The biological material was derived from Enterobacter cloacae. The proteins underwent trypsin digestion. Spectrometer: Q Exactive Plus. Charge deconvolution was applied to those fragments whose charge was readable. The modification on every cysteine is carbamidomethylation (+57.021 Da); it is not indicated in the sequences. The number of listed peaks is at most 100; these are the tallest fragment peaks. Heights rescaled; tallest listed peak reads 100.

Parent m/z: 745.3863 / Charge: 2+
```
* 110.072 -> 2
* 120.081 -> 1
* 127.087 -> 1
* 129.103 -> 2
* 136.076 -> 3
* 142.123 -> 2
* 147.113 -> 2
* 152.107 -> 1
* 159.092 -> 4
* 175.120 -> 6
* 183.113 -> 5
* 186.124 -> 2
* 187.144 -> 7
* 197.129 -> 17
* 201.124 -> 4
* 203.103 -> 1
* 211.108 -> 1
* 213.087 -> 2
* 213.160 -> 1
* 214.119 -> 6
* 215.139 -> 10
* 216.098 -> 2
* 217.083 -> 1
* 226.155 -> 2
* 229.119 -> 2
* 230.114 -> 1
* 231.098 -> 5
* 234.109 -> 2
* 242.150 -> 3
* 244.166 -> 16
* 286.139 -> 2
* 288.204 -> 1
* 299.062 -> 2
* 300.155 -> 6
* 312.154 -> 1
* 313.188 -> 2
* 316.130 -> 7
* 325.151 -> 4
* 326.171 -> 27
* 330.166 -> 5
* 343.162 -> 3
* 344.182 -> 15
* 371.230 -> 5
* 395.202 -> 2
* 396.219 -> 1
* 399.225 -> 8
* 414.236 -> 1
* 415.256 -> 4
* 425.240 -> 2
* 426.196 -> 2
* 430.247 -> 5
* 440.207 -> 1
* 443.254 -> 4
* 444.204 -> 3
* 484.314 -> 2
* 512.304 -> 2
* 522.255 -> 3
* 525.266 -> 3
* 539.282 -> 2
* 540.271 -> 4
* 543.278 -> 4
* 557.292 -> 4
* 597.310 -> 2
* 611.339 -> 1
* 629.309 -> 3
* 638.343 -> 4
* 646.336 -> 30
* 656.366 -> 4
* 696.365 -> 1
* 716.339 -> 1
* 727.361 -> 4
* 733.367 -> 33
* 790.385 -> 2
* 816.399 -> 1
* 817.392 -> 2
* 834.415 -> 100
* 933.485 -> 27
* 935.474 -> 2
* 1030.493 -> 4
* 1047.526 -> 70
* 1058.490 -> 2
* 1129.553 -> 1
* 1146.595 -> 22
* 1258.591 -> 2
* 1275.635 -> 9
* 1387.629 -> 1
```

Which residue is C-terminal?
Arginine, written R.

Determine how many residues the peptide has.
13 amino acid residues.

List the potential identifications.
LTEVNVTSPTCIR (0.99)

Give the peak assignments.
834.415	y7
1047.526	y9
733.367	y6
646.336	y5
933.485	y8
326.171	b3-H2O
1146.595	y10
197.129	b2-H2O
344.182	b3
215.139	b2
1275.635	y11
187.144	a2
175.120	y1
214.119	VN internal
330.166	TEV internal
231.098	TE internal
183.113	VT-H2O internal
1030.493	y9-NH3
540.271	b5-NH3
656.366	b6
443.254	b4
325.151	EVN-H2O internal
557.292	b5
415.256	a4
201.124	VT internal
629.309	y5-NH3
343.162	EVN internal
186.124	VN-CO internal
539.282	b5-H2O
425.240	b4-H2O
213.087	TE-H2O internal
286.139	TSP internal
313.188	VNV internal
817.392	y7-NH3
229.119	EV internal
288.204	y2
312.154	TEV-H2O internal
816.399	y7-H2O
716.339	y6-NH3
211.108	EV-H2O internal
203.103	TE-CO internal
414.236	VNVT internal

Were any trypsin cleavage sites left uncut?
No missed cleavages.